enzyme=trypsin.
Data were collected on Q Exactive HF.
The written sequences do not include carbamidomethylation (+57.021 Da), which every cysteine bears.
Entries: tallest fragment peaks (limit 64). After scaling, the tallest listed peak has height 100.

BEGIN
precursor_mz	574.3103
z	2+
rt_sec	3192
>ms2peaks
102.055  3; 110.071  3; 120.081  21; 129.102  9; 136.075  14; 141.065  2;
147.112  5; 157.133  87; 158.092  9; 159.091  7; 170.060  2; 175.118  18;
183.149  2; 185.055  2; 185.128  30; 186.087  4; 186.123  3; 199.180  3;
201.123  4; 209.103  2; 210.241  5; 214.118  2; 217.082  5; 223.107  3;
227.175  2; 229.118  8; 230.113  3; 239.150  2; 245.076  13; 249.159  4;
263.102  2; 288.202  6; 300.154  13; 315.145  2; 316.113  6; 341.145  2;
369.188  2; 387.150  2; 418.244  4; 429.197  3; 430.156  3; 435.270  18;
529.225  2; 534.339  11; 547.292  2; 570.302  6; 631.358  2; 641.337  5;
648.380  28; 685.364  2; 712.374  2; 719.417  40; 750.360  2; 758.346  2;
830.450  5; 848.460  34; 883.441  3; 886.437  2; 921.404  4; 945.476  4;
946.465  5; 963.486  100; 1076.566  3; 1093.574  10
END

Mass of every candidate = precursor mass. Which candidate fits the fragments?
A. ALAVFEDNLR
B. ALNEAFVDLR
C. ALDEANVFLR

C, that is, ALDEANVFLR. b and y ions that find a matching peak: 5 for A, 5 for B and 12 for C.

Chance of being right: 0.99
Assigned peaks:
| m/z | ion |
|---|---|
| 963.486 | y8 |
| 157.133 | a2 |
| 719.417 | y6 |
| 848.460 | y7 |
| 185.128 | b2 |
| 648.380 | y5 |
| 120.081 | F immonium |
| 175.118 | y1 |
| 435.270 | y3 |
| 300.154 | b3 |
| 245.076 | internal-DE |
| 534.339 | y4 |
| 158.092 | y1-NH3 |
| 229.118 | internal-LD |
| 288.202 | y2 |
| 316.113 | internal-DEA |
| 217.082 | internal-DE-CO |
| 946.465 | y8-NH3 |
| 830.450 | y7-H2O |
| 945.476 | y8-H2O |
| 418.244 | y3-NH3 |
| 201.123 | internal-LD-CO |
| 186.087 | internal-AN |
| 186.123 | internal-NV-CO |
| 1076.566 | y9 |
| 430.156 | internal-DEAN |
| 102.055 | E immonium |
| 429.197 | b4 |
| 631.358 | y5-NH3 |
| 214.118 | internal-NV |